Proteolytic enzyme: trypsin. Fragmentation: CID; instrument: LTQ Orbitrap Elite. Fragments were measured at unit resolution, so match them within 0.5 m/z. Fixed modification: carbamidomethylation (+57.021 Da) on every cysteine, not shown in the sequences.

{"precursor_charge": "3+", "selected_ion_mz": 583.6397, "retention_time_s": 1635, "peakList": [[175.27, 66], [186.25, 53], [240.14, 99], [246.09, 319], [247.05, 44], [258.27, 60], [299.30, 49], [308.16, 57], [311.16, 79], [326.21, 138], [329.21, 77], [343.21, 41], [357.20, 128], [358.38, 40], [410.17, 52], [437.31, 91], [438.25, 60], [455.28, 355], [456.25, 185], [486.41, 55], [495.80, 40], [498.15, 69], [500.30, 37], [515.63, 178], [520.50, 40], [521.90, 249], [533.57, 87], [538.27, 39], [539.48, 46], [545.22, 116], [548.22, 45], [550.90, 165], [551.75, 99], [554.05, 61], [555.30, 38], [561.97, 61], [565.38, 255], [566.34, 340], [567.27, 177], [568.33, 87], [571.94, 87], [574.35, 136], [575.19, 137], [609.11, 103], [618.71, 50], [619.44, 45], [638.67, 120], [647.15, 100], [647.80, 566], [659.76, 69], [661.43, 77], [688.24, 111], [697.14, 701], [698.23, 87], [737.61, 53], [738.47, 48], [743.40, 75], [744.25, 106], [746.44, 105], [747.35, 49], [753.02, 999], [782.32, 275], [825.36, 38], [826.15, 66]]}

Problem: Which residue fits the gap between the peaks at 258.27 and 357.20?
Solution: Subtraction gives 98.93, which matches the residue mass of valine (V) (99.07).

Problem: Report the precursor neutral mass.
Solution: The value is 1747.897 Da, the product of (m/z − 1.00728) and 3.

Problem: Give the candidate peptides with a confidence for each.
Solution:
* VSAVVGTHTHVQTADAR, confident

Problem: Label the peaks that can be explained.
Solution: y1 (175.27), y2 (246.09), y6 (661.43), y12^2 (647.80), y13^2 (697.14), y14^2 (746.44), y15^2 (782.32), y15^3 (521.90), y16^2 (825.36), y16^3 (550.90), b3 (258.27), b4 (357.20), b12^2 (609.11), y3-H2O (343.21), b3-H2O (240.14), b4 iso1 (358.38)